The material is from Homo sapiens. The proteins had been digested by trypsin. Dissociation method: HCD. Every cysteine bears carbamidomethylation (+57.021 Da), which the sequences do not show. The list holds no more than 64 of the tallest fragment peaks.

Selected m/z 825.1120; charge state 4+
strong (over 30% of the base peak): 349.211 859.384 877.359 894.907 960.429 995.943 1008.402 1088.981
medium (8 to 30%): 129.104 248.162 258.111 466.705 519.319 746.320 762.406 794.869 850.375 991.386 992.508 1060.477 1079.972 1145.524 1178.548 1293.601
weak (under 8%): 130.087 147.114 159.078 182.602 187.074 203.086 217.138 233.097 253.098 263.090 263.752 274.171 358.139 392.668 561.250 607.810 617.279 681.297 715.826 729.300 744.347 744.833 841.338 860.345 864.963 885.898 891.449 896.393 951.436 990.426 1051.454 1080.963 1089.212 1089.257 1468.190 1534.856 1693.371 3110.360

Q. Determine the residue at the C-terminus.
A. Lysine, written K.

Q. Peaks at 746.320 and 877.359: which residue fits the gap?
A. The peaks are 131.039 apart, matching methionine (M) with residue mass 131.040.

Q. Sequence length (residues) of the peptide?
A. Length: 30 residues.

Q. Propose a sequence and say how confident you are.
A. {"MKNNEEMMIGEAMAETGHDGETENEGITTK": "confident, 99%"}

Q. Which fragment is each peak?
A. y1-H2O (129.104) | y1-NH3 (130.087) | y1 (147.114) | internal-TG (159.078) | internal-GE (187.074) | internal-AM (203.086) | y2 (248.162) | internal-HD (253.098) | internal-GEA (258.111) | internal-MM (263.090) | y3 (349.211) | internal-NNE (358.139) | y5 (519.319) | b9++ (561.250) | b5 (617.279) | b12-NH3++ (681.297) | y13++ (715.826) | b6-NH3 (729.300) | y14++ (744.347) | b6 (746.320) | y7 (762.406) | y15++ (794.869) | y16-H2O++ (850.375) | y16++ (859.384) | b7-NH3 (860.345) | b7 (877.359) | y17-H2O++ (885.898) | y8 (891.449) | y17++ (894.907) | y18-H2O++ (951.436) | y18++ (960.429) | b8-NH3 (991.386) | y9 (992.508) | y19++ (995.943) | b8 (1008.402) | y20-H2O++ (1051.454) | y20++ (1060.477) | y21-H2O++ (1079.972) | y21++ (1088.981) | y22++ (1145.524) | y11 (1178.548) | y12 (1293.601)

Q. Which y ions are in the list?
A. y1, y2, y3, y5, y7, y8, y9, y11, y12, y13, y14, y15, y16, y17, y18, y19, y20, y21 and y22.

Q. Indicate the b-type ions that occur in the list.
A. b5, b6, b7, b8 and b9.

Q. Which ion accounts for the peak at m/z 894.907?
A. m/z 894.907 is y17++: the last 17 residues (AETGHDGETENEGITTK), charge 2+.